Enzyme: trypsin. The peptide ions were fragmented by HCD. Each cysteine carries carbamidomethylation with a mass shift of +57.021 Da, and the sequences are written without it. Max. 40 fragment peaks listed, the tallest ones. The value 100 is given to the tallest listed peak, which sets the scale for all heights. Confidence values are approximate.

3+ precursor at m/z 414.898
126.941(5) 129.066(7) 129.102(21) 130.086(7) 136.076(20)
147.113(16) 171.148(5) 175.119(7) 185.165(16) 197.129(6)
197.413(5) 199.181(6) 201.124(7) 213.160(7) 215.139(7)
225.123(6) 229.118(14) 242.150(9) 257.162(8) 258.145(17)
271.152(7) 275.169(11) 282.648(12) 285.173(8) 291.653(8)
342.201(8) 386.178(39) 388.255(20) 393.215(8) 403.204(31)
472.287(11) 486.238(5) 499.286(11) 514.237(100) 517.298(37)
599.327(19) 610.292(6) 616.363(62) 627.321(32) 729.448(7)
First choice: RNDQIVELQK
Confidence: 99%
Calculated mass: 1241.6728 Da
Matched intensity: 76%
Cleavages seen: 8 of 9
Order not fixed by the main ion series: R1-N2
Peak annotations: b4 514.24; y5 616.36; b3 386.18; y4 517.30; b5 627.32; y1-H2O 129.10; y3 388.26; a5 599.33; y2-NH3 258.15; y1 147.11; internal IV-CO 185.17; internal VE 229.12; y2 275.17; y4-H2O 499.29; internal QI 242.15; y2-H2O 257.16; internal IVE 342.20; y1-NH3 130.09; internal IV 213.16; internal VE-CO 201.12; b2 271.15; y6 729.45; b5-NH3 610.29; a4 486.24